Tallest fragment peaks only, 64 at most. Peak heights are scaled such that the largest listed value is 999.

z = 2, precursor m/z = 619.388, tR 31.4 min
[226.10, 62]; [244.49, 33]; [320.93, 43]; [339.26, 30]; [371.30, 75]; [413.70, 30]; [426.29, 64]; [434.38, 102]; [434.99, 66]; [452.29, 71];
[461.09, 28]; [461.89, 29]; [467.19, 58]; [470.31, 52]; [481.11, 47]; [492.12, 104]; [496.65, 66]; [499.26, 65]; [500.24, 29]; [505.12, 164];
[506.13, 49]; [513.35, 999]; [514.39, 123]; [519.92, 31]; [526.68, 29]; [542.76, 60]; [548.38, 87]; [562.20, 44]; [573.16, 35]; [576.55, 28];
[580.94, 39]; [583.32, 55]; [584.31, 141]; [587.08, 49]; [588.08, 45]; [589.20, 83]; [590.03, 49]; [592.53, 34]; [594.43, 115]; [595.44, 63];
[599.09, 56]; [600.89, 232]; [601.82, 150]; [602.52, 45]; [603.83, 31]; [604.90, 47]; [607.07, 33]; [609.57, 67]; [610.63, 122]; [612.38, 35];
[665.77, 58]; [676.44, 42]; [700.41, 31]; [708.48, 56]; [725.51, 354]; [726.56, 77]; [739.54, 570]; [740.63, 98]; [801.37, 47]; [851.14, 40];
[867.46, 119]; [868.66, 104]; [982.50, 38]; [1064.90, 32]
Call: AALDKLLPIQR
Match probability: 99%
Other candidates: none
Modified residues: none; Molecular formula: C56H100N16O15; Share of listed intensity explained: 56%; Bond coverage: 6 of 10; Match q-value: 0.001; Organism: Trypanosoma brucei; Observed mass: 1236.761 Da
Peaks accounted for:
b4: 371.30
y7++: 434.38
y8++: 492.12
b5: 499.26
b5 M+1: 500.24
y4: 513.35
y4 M+1: 514.39
y9++: 548.38
y10++ or a6: 584.31
b6-H2O: 594.43
precursor-H2O++: 610.63
b6: 612.38
b7-NH3: 708.48
b7: 725.51
b7 M+1: 726.56
y6: 739.54
y6 M+1: 740.63
y7: 867.46

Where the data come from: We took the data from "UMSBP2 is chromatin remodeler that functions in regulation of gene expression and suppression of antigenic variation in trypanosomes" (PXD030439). The origin of the sample is Trypanosoma brucei. The study examines whether the Trypanosoma brucei zinc-finger protein UMSBP2 acts as a chromatin remodeler. Proteins binding UMSBP2 were captured from cell lysate on an affinity column carrying UMSBP2, eluted with high salt, separated by SDS-PAGE, and gel bands were identified by LC-MS/MS. The sample: material: cell lysate; treatment: affinity pull-down with TbUMSBP2 bait; extract: high-salt eluate, SDS-PAGE gel band, tryptic digest. Digestion was done with trypsin. How were the spectra acquired? On LTQ Orbitrap, using CID. Low-resolution MS/MS; allow 0.5 m/z on fragment masses.